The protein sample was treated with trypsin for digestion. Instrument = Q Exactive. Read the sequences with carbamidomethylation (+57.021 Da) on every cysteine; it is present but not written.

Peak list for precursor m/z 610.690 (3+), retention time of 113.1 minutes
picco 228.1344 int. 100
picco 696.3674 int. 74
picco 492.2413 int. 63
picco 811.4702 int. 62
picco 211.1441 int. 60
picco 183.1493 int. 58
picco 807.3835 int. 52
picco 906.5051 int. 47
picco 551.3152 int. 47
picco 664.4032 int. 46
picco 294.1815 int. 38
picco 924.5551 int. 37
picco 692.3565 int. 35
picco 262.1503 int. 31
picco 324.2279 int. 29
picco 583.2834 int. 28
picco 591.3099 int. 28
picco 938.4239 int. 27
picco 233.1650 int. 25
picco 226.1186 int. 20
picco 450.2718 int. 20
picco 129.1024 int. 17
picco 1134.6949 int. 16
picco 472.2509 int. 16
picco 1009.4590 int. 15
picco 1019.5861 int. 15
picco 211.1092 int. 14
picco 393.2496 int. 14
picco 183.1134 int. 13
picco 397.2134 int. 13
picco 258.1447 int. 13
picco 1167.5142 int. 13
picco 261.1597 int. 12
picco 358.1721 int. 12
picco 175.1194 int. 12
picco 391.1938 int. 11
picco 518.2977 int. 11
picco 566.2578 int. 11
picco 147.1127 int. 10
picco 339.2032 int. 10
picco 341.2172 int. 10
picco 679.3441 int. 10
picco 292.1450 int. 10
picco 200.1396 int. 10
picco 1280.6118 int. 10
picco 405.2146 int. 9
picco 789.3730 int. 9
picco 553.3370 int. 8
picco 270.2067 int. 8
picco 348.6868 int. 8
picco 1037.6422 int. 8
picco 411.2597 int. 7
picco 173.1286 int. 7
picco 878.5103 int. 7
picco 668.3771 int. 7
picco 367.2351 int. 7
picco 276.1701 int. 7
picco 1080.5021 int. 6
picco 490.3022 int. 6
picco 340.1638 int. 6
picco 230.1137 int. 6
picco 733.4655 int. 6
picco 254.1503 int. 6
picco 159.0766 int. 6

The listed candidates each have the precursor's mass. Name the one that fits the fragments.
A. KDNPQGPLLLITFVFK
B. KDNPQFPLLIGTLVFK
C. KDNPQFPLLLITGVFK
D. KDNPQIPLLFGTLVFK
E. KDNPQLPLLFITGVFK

Candidate E. b and y ions matched to peaks: 6 for A, 7 for B, 9 for C, 16 for D and 18 for E.

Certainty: confident, 99%
Fragment matches: 129.1024 -> y1-H2O; 147.1127 -> y1; 159.0766 -> internal-TG; 183.1493 -> internal-LP-CO; 211.1441 -> internal-LP; 226.1186 -> b2-H2O; 233.1650 -> internal-LF-CO; 258.1447 -> internal-TGV; 261.1597 -> internal-LF; 276.1701 -> y2-H2O; 292.1450 -> b5(2+); 294.1815 -> y2; 324.2279 -> internal-LPL; 339.2032 -> internal-PQL; 340.1638 -> b3-H2O; 348.6868 -> b6(2+); 358.1721 -> b3; 393.2496 -> y3; 397.2134 -> b7(2+); 405.2146 -> internal-TGVF; 450.2718 -> y4; 551.3152 -> y5; 566.2578 -> b5-NH3; 583.2834 -> b5; 664.4032 -> y6; 668.3771 -> a6; 679.3441 -> b6-NH3; 696.3674 -> b6; 811.4702 -> y7; 878.5103 -> a8; 906.5051 -> b8; 924.5551 -> y8; 1019.5861 -> b9; 1037.6422 -> y9; 1134.6949 -> y10